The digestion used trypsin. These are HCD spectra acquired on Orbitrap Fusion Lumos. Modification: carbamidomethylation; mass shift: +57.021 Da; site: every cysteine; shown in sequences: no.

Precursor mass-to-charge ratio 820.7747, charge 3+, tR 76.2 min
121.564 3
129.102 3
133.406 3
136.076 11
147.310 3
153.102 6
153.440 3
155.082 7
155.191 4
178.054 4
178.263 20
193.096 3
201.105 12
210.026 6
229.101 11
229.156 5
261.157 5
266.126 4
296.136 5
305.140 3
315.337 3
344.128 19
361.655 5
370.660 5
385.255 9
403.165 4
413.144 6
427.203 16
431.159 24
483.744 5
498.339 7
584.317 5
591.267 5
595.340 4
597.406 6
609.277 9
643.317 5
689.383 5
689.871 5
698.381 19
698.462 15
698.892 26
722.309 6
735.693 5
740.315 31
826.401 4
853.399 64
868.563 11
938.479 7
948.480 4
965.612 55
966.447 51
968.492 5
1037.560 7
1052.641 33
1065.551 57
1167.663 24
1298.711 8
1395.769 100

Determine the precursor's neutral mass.
Computed: 2459.302 Da. Method: (m/z − 1.00728) × 3.

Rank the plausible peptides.
HQQQSMLLVPMDSPGITVIRPL (prob. 99%)

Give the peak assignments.
y2 229.156, y3 385.255, y4 498.339, y5 597.406, y6 698.462, y8 868.563, y9 965.612, y10 1052.641, y11 1167.663, y12 1298.711, y13 1395.769, y13^2 698.381, b2 266.126, b5 609.277, b5^2 305.140, b6 740.315, b6^2 370.660, b7 853.399, b7^2 427.203, b8^2 483.744, b9 1065.551, y13-H2O^2 689.383, y13-NH3^2 689.871, b5-H2O 591.267, b5-H2O^2 296.136, b6-H2O 722.309, b6-H2O^2 361.655, b8-H2O 948.480, a9 1037.560, internal PG 155.082, internal PM-CO 201.105, internal PM 229.101, internal PMD 344.128, internal PMDS 431.159

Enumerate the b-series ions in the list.
b2, b5, b6, b7, b8 and b9.

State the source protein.
Acyl-CoA dehydrogenase family member 10 (Acad10, Q8K370), residues 851 to 872 (not unique: other genes encoding it, 1).

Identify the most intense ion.
What appears at m/z 1395.769 is y13, namely the last 13 residues (PMDSPGITVIRPL), charge 1+.

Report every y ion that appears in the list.
y2, y3, y4, y5, y6, y8, y9, y10, y11, y12 and y13.